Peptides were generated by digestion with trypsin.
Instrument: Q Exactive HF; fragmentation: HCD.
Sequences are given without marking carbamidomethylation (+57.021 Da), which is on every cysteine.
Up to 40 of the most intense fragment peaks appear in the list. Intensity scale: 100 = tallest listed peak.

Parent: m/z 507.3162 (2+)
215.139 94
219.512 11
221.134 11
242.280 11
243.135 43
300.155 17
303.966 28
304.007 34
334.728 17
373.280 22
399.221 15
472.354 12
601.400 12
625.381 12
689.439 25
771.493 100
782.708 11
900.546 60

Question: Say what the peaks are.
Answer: y3+ = 373.280; y4+ = 472.354; y5+ = 601.400; y7+ = 771.493; y8+ = 900.546; b2+ = 243.135; b3+ = 300.155; a2+ = 215.139

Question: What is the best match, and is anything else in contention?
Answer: IEGLEVLLK (prob. 0.99)

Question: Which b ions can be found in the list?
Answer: b2 and b3.

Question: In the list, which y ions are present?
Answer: y3, y4, y5, y7 and y8.